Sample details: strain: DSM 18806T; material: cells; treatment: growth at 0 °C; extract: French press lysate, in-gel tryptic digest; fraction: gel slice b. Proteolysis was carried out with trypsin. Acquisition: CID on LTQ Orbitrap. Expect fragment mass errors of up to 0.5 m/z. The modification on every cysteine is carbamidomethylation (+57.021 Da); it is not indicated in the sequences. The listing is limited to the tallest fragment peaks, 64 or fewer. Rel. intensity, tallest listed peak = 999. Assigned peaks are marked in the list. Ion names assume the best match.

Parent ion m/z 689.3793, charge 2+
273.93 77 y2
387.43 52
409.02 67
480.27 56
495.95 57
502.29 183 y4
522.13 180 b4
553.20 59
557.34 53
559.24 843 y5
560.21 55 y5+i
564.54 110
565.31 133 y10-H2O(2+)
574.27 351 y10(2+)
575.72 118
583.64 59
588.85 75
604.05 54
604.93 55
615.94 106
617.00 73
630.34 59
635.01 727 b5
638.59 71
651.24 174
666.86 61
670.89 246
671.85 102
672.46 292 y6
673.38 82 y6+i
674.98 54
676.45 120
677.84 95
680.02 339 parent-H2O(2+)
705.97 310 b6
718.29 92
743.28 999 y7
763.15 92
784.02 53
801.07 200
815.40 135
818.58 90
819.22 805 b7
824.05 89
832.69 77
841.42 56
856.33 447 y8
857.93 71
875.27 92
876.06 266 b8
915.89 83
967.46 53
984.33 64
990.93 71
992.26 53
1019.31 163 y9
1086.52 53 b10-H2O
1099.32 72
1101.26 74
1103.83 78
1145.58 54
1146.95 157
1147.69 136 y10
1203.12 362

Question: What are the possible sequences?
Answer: TEQYIALGDLVR
P(correct): 99%